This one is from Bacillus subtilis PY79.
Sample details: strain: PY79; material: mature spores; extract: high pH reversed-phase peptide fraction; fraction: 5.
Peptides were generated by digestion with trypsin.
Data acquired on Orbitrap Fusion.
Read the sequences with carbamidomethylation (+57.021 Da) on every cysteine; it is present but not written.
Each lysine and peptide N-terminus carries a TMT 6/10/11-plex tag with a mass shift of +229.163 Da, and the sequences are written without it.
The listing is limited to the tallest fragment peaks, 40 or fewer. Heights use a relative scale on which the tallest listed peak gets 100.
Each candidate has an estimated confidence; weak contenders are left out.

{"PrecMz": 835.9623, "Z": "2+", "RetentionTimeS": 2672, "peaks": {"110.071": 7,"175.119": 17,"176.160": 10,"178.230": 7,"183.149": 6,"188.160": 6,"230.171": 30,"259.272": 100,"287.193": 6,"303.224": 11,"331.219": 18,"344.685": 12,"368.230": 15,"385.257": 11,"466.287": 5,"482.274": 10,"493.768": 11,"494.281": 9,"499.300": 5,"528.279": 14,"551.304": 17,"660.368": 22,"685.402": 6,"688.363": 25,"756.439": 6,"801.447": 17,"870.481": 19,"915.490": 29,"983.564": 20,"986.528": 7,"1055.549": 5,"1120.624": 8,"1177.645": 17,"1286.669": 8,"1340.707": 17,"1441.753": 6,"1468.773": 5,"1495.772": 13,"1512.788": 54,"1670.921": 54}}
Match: TYGHLNASVNPLR, almost certain, 99%
Modified residues: only the fixed ones
Chemical formula: C71[13C]4H120N21[15N]O21
Mass error: -0.1 ppm
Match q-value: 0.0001
Precursor neutral mass: 1669.910 Da
Order not fixed by the main ion series: S8-V9, P11-L12
Peaks accounted for:
mz,ion
110.071,H immonium
175.119,y1
230.171,cleaved tag
303.224,a1
331.219,b1
368.230,y3-NH3
385.257,y3
466.287,a2
482.274,y4-NH3
493.768,b7++
494.281,b2
499.300,y4
528.279,b8-H2O++
551.304,b3
660.368,a4
685.402,y6
688.363,b4
756.439,y7
801.447,b5
870.481,y8
915.490,b6
983.564,y9
986.528,b7
1055.549,b8-H2O
1120.624,y10
1177.645,y11
1286.669,b10
1340.707,y12
1670.921,parent